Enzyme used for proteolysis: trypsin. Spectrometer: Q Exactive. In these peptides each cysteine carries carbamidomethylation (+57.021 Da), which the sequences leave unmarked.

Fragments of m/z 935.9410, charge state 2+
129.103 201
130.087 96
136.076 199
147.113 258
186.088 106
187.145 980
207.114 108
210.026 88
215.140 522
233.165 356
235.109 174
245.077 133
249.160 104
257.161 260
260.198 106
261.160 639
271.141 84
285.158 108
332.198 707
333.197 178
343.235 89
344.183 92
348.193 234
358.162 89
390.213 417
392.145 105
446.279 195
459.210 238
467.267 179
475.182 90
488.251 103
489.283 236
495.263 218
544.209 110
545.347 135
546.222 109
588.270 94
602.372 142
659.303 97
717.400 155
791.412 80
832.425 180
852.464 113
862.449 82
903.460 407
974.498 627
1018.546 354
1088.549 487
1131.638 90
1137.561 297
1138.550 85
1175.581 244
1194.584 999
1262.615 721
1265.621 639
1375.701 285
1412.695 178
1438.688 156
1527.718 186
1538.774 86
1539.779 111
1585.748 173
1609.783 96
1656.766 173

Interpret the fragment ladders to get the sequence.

The precursor has m/z 935.9410 and charge 2+, which gives a neutral mass of 1869.867 Da.

The y-ion series, read from the C-terminus, with a start of 19.018 (water plus a proton):
y1 147.113: +128.095 = K
y2 333.197: +186.084 = W
y3 390.213: +57.016 = G
y4 489.283: +99.070 = V
y5 602.372: +113.089 = L/I
y6 717.400: +115.028 = D
y7 832.425: +115.025 = D
y8 903.460: +71.035 = A
y9 974.498: +71.038 = A
y10 1137.561: +163.063 = Y
y11 1194.584: +57.023 = G
y12 1265.621: +71.037 = A
y13 1412.695: +147.074 = F
y14 1527.718: +115.023 = D
y15 1656.766: +129.048 = E
MH+ minus the last y ion: 214.11 = a gap, perhaps D + V

b ions, from the N-terminus, starting at a proton (1.007):
b2 215.140: +214.133 = a gap, perhaps L/I + T
b3 344.183: +129.043 = E
b4 459.210: +115.027 = D

These singly charged ions give only part of the sequence: <gap 214.133>EDFAGYAADDLVGWK. L stands for leucine or isoleucine, which have the same mass.

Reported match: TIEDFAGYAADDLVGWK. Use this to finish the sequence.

TI accounts for the 214.133 gap (calc. 214.132).
Its calculated mass is 1869.878 Da, and the precursor gives 1869.867.

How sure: 90%
Ions assigned:
y1 +K 147.113
y2 +W 333.197
y3 +G 390.213
y4 +V 489.283
y5 +L 602.372
y6 +D 717.400
y7 +D 832.425
y8 +A 903.460
y9 +A 974.498
y10 +Y 1137.561
y11 +G 1194.584
y12 +A 1265.621
y13 +F 1412.695
y14 +D 1527.718
y15 +E 1656.766
b2 +TI 215.140
b3 +E 344.183
b4 +D 459.210
y1-H2O 129.103
y1-NH3 130.087
b5-H2O 588.270
b6-H2O 659.303
a2 187.145
int YA-CO 207.114
int YA 235.109
int ED 245.077
int IED 358.162
int EDF 392.145
imm Y 136.076
Probably mixed in: FLAYISSPEAMDVWLK (2+, m/z 935.48): y2 260.198, b2 261.160, b3 332.198, y3 446.279, b4 495.263, y4 545.347, y6 791.412, y7 862.449, y9 1088.549, y10 1175.581, y11 1262.615, y12 1375.701